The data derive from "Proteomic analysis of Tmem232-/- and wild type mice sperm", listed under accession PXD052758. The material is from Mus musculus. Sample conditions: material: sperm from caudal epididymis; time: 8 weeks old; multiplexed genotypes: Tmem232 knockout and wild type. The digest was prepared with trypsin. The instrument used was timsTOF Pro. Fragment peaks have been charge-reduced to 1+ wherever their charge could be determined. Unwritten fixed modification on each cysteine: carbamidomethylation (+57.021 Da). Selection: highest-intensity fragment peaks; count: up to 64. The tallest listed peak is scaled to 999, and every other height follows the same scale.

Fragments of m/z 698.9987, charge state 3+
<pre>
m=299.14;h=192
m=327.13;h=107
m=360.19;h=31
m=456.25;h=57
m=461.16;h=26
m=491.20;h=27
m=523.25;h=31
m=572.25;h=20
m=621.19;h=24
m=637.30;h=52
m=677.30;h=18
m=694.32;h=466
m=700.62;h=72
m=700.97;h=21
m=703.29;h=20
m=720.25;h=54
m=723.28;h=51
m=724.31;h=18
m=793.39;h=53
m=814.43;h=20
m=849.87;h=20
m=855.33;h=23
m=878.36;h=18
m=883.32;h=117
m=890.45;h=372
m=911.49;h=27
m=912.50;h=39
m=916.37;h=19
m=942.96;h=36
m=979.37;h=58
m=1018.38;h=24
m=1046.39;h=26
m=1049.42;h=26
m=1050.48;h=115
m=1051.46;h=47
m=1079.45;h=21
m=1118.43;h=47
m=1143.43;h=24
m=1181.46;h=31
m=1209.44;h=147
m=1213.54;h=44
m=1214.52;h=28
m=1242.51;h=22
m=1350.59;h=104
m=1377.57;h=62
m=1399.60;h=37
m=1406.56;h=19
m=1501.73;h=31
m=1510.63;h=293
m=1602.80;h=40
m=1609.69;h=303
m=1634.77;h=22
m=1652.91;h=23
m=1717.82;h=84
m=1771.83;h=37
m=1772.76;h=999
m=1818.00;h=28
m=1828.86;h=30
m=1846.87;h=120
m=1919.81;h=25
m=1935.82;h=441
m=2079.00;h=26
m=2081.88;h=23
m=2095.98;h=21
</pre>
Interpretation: TFEN[Deamidated]TYLNDHLPHDIHK
How sure: 0.35
Could also be: n/a
Fragment assignments: 793.39 = y13-NH3^2+, 849.87 = b14^2+, 1501.73 = y12, 1602.80 = y13, 1717.82 = y14, 1828.86 = y15-H2O, 1846.87 = y15